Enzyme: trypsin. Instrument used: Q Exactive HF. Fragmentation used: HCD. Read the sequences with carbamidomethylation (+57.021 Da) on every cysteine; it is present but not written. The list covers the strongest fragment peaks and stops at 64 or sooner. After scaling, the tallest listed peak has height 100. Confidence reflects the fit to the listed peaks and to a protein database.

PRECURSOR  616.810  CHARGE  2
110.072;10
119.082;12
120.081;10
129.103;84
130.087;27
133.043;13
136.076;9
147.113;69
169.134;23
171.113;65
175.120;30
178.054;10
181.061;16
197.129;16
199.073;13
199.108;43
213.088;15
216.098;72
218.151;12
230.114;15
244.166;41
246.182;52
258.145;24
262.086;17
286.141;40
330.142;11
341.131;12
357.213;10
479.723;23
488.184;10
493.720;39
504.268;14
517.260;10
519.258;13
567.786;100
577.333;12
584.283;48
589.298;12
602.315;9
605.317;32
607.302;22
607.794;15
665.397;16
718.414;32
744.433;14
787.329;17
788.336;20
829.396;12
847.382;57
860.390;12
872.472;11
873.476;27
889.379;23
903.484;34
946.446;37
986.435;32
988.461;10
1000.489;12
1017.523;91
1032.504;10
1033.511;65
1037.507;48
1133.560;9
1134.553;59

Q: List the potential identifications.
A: SQNGQLTEEVK
Assignment confidence: 0.99
Competing matches: none in contention

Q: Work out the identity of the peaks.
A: 147.113: y1, 246.182: y2, 504.268: y4, 605.317: y5, 903.484: y8, 1017.523: y9, 216.098: b2, 330.142: b3, 129.103: y1-H2O, 130.087: y1-NH3, 357.213: y3-H2O, 1000.489: y9-NH3, 199.073: b2-NH3